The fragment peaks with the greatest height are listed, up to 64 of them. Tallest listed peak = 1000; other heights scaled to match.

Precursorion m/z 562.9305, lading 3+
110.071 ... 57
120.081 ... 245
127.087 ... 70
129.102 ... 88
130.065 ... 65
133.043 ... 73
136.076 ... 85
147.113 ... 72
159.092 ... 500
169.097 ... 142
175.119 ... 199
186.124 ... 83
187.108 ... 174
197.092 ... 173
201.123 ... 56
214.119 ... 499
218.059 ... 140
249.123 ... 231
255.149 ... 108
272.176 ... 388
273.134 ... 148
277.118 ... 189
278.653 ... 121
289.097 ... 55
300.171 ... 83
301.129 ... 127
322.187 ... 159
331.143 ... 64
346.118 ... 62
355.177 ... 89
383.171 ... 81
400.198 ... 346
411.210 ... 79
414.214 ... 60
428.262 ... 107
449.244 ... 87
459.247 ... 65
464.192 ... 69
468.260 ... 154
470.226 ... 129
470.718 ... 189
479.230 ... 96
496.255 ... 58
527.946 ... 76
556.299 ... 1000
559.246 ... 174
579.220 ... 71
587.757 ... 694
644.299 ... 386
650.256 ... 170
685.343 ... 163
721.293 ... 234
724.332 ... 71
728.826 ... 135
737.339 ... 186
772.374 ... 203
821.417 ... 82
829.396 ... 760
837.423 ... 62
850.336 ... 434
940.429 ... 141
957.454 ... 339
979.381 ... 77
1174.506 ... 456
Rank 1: VNWIGC(cam)QGSEPHFR, 0.99
Mass error: -2.1 ppm | Explained intensity: 74% | Bond coverage: 12 of 13 | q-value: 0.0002 | Source protein: Sulfhydryl oxidase 1 (QSOX1, O00391) | Protein positions: 388-401 | Protein's organism: Homo sapiens | Residues whose order the peaks leave open: V1-N2
Explained peaks:
110.071,immonium H
120.081,immonium F
133.043,immonium C(cam)
159.092,immonium W
175.119,y1
186.124,a2
197.092,b2-NH3
214.119,b2
218.059,internal GC(cam)
272.176,internal WI-CO
273.134,internal NW-CO
278.653,y4^2
289.097,internal C(cam)Q
300.171,internal WI
301.129,internal NW
322.187,y2
331.143,internal IGC(cam)
346.118,internal GC(cam)Q
383.171,b3-NH3
400.198,b3
414.214,internal NWI
459.247,y3
470.226,y8-H2O^2
470.718,y8-NH3^2
479.230,y8^2
496.255,b4-NH3
556.299,y4
559.246,y9^2
587.757,y10^2
644.299,y11^2
685.343,y5
728.826,y12-NH3^2
737.339,y12^2
772.374,y6
829.396,y7
940.429,y8-NH3
957.454,y8
1174.506,y10

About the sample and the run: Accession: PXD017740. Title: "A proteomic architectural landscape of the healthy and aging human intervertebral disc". The sample is from Homo sapiens. Peptides were produced with trypsin as the protease. Spectra from Orbitrap Fusion Lumos, fragmentation method HCD.